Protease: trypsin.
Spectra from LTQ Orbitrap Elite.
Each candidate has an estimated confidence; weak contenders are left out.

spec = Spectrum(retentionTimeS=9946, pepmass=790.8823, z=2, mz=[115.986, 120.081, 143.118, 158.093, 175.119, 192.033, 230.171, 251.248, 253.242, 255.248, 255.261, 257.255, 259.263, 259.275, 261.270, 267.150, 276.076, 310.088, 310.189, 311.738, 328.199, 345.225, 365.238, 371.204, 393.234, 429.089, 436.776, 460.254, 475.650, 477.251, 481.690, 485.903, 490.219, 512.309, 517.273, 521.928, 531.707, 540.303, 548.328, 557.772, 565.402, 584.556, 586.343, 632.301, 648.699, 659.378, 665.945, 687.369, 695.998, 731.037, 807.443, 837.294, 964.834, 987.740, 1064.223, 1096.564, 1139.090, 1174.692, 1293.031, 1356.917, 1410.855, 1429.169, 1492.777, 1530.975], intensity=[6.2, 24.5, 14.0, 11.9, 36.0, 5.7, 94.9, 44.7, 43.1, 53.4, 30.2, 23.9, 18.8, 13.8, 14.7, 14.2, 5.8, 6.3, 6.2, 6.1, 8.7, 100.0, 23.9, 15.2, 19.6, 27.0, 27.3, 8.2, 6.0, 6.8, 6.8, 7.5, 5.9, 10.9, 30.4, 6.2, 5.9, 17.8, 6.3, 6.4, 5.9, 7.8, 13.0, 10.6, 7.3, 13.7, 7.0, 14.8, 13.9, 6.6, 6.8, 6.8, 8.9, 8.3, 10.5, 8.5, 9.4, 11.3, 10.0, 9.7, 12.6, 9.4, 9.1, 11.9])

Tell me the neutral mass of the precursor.
First m/z − 1.00728, then × 2: 1579.750 Da.

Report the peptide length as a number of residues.
The peptide is 11 residues long.

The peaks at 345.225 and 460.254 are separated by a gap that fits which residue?
Gap of 115.029 observed, consistent with residue mass 115.027 for asparagine (N) with deamidation.

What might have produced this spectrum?
1. [TMT6plex]-YFFFDDGN[Deamidated]GLR (confident, 99%)

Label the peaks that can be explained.
175.119 [y1] | 345.225 [y3] | 460.254 [y4] | 517.273 [y5] | 632.301 [y6] | 393.234 [b1] | 540.303 [b2] | 687.369 [b3] | 158.093 [y1-17] | 328.199 [y3-17] | 365.238 [a1] | 512.309 [a2] | 659.378 [a3] | 120.081 [imm. F] | 230.171 [cleaved tag]